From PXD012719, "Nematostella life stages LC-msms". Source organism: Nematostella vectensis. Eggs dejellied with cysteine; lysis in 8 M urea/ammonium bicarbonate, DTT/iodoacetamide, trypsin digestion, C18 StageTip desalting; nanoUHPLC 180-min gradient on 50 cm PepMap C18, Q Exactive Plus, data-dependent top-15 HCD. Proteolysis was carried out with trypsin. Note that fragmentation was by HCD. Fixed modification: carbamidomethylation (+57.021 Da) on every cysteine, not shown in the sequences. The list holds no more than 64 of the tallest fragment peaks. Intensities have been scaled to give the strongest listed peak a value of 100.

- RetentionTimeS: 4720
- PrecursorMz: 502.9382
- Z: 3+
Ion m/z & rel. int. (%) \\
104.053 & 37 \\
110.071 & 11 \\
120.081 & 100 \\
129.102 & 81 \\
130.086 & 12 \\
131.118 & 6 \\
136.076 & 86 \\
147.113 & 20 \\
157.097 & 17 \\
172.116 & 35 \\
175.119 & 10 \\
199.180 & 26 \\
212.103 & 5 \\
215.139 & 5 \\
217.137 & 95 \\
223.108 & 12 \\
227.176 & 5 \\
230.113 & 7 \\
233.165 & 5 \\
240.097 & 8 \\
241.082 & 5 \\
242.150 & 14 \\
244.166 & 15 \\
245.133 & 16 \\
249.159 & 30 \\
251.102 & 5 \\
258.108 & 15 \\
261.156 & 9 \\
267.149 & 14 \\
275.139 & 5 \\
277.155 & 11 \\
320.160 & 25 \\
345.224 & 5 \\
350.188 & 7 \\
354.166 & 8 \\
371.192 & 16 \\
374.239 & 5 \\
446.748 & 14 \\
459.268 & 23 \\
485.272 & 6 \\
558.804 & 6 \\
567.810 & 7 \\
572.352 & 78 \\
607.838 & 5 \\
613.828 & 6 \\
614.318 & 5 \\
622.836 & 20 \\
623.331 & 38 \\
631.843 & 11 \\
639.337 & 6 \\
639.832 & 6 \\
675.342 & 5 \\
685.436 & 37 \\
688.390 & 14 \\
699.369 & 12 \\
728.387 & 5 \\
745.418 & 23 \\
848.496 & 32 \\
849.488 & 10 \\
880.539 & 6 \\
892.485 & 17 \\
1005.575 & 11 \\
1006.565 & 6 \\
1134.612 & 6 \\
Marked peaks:
104.053: immonium M
120.081: immonium F
129.102: y1-H2O
130.086: y1-NH3
147.113: y1
217.137: a2
245.133: b2
261.156: y2
371.192: internal LQE
374.239: y3
446.748: y8²⁺
485.272: y4-H2O
558.804: y10-H2O²⁺
567.810: y10²⁺
622.836: y11-H2O²⁺
623.331: y11-NH3²⁺
631.843: y11²⁺
688.390: y6
728.387: y7-NH3
745.418: y7
892.485: y8
1005.575: y9
1134.612: y10
Peptide matches:
* MLQELFGGKELNK, probability 0.99
Mods: none | Chemical formula: C67H111N17O20S | Theoretical neutral mass: 1505.7912 Da | Share of listed intensity explained: 47% | Bond coverage: 9 of 12 | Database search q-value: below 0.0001 | From protein: Uncharacterized protein (NEMVEDRAFT_v1g189485, A7SG65) | Residues: 351-363 | Neutral mass: 1505.793 Da
Likely interfering peptide: GVYILNVAR/2 at m/z 502.80, with b2 157.097, y1 175.119, b3 320.160, y3 345.224, y4 459.268, y5 572.352, y6 685.436, y7 848.496